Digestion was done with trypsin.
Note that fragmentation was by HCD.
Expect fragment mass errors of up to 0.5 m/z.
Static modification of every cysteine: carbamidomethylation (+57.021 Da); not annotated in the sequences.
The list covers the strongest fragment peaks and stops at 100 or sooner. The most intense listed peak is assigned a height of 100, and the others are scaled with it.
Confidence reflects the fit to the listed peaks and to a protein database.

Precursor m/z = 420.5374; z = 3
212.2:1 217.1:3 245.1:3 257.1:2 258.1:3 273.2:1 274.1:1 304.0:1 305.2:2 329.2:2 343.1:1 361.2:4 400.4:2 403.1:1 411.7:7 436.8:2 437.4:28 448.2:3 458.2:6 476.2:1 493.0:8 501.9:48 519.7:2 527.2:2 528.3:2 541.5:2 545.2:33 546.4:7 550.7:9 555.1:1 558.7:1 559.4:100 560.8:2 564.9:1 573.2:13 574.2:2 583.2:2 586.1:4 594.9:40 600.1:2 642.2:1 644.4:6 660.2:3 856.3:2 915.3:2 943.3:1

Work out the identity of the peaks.
b3 at 258.1, y3 at 361.2, y8++ at 437.4, y4 at 448.2, y9++ at 501.9, y5-H2O at 527.2, y5 at 545.2, y5 iso1 at 546.4, y10-NH3++ or y10-H2O++ at 550.7, y10++ at 559.4, y11++ at 594.9, b6 at 600.1, y6 at 660.2

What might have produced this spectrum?
AADEGRDPSSVR - 0.99

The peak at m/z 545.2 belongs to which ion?
The annotation at m/z 545.2 is y5, which stands for the last 5 residues (PSSVR), charge 1+.

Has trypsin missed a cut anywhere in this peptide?
The number of missed sites is 1: after R6.

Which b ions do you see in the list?
b3 and b6.

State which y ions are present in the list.
y3, y4, y5, y6, y8, y9, y10 and y11.